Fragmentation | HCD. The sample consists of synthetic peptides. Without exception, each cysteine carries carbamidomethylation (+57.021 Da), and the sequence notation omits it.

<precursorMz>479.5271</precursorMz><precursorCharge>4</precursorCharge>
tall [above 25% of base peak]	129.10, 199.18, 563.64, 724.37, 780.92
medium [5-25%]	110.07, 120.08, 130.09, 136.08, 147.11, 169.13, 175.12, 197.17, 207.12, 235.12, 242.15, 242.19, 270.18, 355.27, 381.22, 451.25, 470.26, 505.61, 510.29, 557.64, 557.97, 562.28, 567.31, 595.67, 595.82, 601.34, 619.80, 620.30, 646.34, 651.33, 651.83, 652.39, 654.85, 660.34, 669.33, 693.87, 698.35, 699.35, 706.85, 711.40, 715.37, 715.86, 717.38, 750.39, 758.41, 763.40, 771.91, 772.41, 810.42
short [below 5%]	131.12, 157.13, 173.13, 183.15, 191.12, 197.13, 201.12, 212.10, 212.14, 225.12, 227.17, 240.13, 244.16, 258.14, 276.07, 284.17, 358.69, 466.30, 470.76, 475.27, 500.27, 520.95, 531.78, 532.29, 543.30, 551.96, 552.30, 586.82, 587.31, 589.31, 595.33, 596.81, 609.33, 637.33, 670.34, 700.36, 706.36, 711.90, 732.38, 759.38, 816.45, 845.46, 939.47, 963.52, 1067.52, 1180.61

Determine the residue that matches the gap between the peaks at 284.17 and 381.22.
The gap amounts to 97.05; the matching residue is proline (P) at residue mass 97.05.

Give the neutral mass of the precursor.
1914.079 Da, obtained as 4 × (m/z − 1.00728).

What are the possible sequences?
LIKIQEGNLRPGTNPHK - 99%

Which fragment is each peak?
- 129.10: y1-H2O
- 780.92: y14++
- 563.64: y15+++
- 724.37: y13++
- 199.18: a2
- 715.86: y13-NH3++
- 595.82: y11++
- 660.34: y12++
- 147.11: y1
- 772.41: y14-NH3++
- 169.13: b3-H2O++
- 242.19: int IK
- 771.91: y14-H2O++
- 381.22: y3
- 130.09: y1-NH3
- 601.34: y16+++
- 651.33: y12-H2O++
- 110.07: H immonium
- 242.15: int IQ
- 750.39: y7
- 651.83: y12-NH3++
- 715.37: y13-H2O++
- 235.12: int PH
- 567.31: y10++
- 207.12: int PH-CO
- 355.27: b3
- 510.29: y9++
- 816.45: b15++
- 520.95: y14+++
- 587.31: y11-NH3++
- 284.17: y2
- 191.12: y3++
- 227.17: b2
- 475.27: precursor-NH3++++
- 732.38: y7-H2O
- 586.82: y11-H2O++
- 212.10: int NP